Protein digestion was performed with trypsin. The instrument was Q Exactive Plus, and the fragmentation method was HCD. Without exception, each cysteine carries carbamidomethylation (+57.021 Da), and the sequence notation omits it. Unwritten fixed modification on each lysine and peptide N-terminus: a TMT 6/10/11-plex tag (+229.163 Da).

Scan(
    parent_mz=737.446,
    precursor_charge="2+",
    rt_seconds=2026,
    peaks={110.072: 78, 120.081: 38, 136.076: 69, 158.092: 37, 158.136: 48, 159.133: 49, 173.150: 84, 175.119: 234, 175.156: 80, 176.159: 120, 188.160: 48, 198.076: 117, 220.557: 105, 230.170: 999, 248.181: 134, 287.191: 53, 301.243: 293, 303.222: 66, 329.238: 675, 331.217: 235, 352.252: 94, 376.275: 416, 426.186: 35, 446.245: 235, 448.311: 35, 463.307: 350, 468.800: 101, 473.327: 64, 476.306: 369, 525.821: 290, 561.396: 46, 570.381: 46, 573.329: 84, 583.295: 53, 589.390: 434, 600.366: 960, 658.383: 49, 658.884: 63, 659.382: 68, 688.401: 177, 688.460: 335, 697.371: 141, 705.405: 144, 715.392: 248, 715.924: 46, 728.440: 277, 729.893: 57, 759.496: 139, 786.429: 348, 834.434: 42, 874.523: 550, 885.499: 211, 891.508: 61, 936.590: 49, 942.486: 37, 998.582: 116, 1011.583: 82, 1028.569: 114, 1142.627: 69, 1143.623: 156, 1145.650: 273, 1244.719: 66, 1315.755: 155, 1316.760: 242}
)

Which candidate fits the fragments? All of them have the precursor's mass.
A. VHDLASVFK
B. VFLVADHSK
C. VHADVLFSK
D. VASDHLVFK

Choice B (VFLVADHSK).

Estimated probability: 99%
Interpreted peaks: H immonium at 110.072; F immonium at 120.081; intact tag at 230.170; a1 at 301.243; b1 at 329.238; y1 at 376.275; a2 at 448.311; y2 at 463.307; b2 at 476.306; a3 at 561.396; y8^2+ at 573.329; b3 at 589.390; y3 at 600.366; b4 at 688.460; y4 at 715.392; parent-H2O^2+ at 728.440; b5 at 759.496; y5 at 786.429; b6 at 874.523; y6 at 885.499; y7 at 998.582; b7 at 1011.583; y8 at 1145.650